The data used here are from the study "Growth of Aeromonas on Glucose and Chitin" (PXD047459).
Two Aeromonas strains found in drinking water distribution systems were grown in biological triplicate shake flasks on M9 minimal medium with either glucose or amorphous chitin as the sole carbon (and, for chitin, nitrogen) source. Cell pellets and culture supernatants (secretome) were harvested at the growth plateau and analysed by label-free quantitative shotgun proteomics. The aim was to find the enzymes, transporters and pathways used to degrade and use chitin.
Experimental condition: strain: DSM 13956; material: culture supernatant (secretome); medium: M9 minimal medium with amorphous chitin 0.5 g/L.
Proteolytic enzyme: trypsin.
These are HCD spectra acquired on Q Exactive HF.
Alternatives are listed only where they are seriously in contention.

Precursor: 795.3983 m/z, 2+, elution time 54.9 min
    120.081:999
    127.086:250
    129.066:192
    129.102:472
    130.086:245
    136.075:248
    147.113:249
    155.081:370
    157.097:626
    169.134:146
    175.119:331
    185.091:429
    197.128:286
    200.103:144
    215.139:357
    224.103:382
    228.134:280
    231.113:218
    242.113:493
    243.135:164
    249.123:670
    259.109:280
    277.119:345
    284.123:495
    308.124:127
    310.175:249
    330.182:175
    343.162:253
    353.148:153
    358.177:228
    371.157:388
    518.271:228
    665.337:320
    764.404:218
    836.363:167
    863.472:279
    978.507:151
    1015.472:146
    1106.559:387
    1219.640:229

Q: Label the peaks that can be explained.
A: {"175.12": "y1", "518.27": "y5", "665.34": "y6", "764.40": "y7", "863.47": "y8", "978.51": "y9", "1106.56": "y11", "1219.64": "y12", "185.09": "b2", "242.11": "b3", "371.16": "b4", "224.10": "b3-H2O", "353.15": "b4-H2O", "157.10": "a2", "343.16": "a4", "127.09": "internal PG-CO", "129.07": "internal GA", "155.08": "internal PG", "200.10": "internal AQ", "215.14": "internal EL-CO", "243.14": "internal EL", "284.12": "internal PGE", "120.08": "imm(F)"}

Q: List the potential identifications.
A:
1) SPGELGADVVFGSAQR - confident, 99%

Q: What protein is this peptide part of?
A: Glycine dehydrogenase (decarboxylating) (gcvP, A0AAW9ETI6, Aeromonas caviae), residues 255 to 270; number of other genes with the same peptide: 1.

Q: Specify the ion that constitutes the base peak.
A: Identity of m/z 120.081: imm(F) - the immonium ion of phenylalanine.